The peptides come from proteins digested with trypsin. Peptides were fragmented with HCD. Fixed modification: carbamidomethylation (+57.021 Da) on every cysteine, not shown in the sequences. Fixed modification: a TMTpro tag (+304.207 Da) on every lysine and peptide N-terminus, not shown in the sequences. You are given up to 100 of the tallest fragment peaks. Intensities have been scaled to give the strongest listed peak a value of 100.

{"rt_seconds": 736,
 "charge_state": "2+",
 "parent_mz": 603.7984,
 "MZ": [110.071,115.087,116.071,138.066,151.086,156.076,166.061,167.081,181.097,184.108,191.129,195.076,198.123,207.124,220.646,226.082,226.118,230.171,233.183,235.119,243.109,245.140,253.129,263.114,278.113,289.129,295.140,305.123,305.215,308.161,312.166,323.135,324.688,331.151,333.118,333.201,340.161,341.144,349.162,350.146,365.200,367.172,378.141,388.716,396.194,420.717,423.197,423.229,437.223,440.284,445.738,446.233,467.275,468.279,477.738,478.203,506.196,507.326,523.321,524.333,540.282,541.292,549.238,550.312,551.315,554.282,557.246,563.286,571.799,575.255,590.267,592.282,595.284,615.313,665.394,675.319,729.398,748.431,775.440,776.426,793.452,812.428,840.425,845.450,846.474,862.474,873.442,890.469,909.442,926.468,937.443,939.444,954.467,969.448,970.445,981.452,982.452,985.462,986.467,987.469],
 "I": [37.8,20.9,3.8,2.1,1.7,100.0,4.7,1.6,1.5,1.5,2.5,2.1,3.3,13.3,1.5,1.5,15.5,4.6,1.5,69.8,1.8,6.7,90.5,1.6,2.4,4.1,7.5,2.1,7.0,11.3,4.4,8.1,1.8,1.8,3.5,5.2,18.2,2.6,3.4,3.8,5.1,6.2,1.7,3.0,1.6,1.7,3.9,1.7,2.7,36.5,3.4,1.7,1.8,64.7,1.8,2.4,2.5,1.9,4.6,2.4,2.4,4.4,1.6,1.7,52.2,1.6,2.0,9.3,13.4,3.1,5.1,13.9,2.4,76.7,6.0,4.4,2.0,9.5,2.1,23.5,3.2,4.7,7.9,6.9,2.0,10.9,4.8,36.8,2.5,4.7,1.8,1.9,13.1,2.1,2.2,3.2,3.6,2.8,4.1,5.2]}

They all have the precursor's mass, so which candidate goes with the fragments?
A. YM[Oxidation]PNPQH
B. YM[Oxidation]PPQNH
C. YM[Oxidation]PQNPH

Which one? C, YM[Oxidation]PQNPH. Ion matches (b and y): 4 for A, 4 for B and 8 for C.

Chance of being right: 0.98
Ion assignments: 110.071 (imm. H), 138.066 (y1-H2O), 156.076 (y1), 198.123 (internal-PQ-CO), 226.118 (internal-PQ), 235.119 (y2-H2O), 243.109 (internal-QN), 253.129 (y2), 305.215 (cleaved tag), 340.161 (internal-PQN), 349.162 (y3-H2O), 350.146 (y3-NH3), 367.172 (y3), 440.284 (a1), 468.279 (b1), 478.203 (y4-NH3), 551.315 (b2-CH4SO), 571.799 (p-CH4SO(2+)), 575.255 (y5-NH3), 592.282 (y5), 595.284 (p-NH3(2+)), 615.313 (b2), 675.319 (y6-CH4SO), 776.426 (b4-CH4SO), 812.428 (a4), 840.425 (b4), 890.469 (b5-CH4SO), 926.468 (a5), 937.443 (b5-NH3), 954.467 (b5)